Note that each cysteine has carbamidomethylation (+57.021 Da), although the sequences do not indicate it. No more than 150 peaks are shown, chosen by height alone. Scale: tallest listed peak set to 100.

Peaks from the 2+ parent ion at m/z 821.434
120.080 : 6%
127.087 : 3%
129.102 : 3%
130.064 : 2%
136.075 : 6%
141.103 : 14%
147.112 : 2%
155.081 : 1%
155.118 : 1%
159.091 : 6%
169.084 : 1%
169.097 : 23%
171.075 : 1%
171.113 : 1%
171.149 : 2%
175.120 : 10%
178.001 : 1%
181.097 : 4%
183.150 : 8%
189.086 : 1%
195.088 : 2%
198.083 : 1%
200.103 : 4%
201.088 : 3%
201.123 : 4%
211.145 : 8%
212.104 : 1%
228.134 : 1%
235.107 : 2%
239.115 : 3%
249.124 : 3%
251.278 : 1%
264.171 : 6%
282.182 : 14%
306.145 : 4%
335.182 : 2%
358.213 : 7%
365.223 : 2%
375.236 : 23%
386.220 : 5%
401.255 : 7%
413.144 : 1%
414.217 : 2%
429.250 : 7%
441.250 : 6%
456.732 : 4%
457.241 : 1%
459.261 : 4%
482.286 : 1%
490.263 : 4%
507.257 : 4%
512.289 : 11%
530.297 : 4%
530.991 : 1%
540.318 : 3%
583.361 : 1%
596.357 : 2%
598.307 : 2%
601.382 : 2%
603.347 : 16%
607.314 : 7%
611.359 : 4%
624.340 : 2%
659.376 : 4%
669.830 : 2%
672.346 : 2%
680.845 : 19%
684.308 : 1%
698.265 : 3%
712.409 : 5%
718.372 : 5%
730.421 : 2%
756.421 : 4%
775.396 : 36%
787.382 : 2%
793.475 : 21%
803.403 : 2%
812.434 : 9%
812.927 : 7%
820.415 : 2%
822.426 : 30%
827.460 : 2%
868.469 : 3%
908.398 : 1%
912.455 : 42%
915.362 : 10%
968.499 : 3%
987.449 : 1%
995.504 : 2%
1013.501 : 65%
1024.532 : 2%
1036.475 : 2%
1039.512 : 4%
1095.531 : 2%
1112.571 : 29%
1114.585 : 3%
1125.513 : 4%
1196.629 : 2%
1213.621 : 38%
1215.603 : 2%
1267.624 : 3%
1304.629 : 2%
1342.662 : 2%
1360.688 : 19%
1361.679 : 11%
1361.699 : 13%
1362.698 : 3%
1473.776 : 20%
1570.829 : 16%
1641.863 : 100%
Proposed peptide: APIFTVTHGDIDLSR
Assignment confidence: very strong, 99%
Modified residues: none
Monoisotopic mass: 1640.8522 Da
Explained intensity: 74%
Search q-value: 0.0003
Source protein: GTPase (yjiA, A0A7H8U9A2)
Location: 180-194
Order not fixed by the main ion series: L13-S14
Fragment ions: 120.080 = imm F | 141.103 = a2 | 169.097 = b2 | 175.120 = y1 | 183.150 = PI-CO internal | 195.088 = HG internal | 201.123 = TV internal | 211.145 = PI internal | 239.115 = TH internal | 249.124 = FT internal | 264.171 = b3-H2O | 282.182 = b3 | 358.213 = y3-NH3 | 375.236 = y3 | 401.255 = a4 | 429.250 = b4 | 456.732 = y8 2+ | 459.261 = PIFT internal | 490.263 = y4 | 507.257 = y9 2+ | 512.289 = b5-H2O | 530.297 = b5 | 598.307 = y11-H2O 2+ | 603.347 = y5 | 607.314 = y11 2+ | 611.359 = b6-H2O | 659.376 = PIFTVT internal | 680.845 = y12 2+ | 712.409 = b7-H2O | 718.372 = y6 | 730.421 = b7 | 775.396 = y7 | 812.434 = precursor-H2O 2+ | 912.455 = y8 | 1013.501 = y9 | 1112.571 = y10 | 1213.621 = y11 | 1267.624 = b12 | 1360.688 = y12 | 1361.699 = y12 isotope | 1362.698 = y12 2nd isotope | 1473.776 = y13 | 1570.829 = y14 | 1641.863 = precursor

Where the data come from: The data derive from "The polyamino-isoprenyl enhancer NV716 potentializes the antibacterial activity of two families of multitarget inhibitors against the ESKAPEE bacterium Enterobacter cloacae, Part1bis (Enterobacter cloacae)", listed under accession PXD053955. Sample species: Enterobacter cloacae. Experimental condition: strain: ATCC 23355; material: cell lysate; extract: streptavidin enrichment of click-labelled proteins. Digested with trypsin. These spectra were measured on Q Exactive Plus. Fragment m/z values are singly charged equivalents where a charge could be assigned, and as recorded otherwise.